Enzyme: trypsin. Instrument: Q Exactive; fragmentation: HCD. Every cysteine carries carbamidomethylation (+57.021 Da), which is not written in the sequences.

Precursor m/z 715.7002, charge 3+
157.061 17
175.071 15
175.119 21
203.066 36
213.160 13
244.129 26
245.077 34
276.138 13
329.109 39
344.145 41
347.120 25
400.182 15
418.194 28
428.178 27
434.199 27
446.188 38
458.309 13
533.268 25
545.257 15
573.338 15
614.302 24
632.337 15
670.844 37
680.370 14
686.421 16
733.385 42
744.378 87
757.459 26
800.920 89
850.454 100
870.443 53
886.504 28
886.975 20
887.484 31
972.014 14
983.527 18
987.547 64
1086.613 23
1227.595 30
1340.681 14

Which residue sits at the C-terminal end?
Arginine (R)

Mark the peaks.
{"y1 +R": 175.119, "y4 +GSD": 434.199, "y5 +V": 533.268, "y6 +V": 632.337, "y7 +T": 733.385, "y8 +H": 870.443, "y9 +L": 983.527, "y11 +DE": 1227.595, "y11^2": 614.302, "y12 +I": 1340.681, "y12^2": 670.844, "y13^2 +F": 744.378, "y14^2 +L": 800.920, "y15^2 +V": 850.454, "y18^2 +SGV": 972.014, "b2 +SD": 203.066, "b4 +SG": 347.120, "b5 +V": 446.188, "b6 +V": 545.257, "b4-18": 329.109, "b5-18": 428.178, "a2": 175.071, "a5": 418.194, "internal-VL": 213.160, "internal-SGV": 244.129, "internal-DE": 245.077}

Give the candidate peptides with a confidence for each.
- SDSGVVLFIDELHTVVGSDR: firm

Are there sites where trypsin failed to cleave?
No.

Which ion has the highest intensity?
The ion y15^2 accounts for m/z 850.454: the last 15 residues (VLFIDELHTVVGSDR), charge 2+.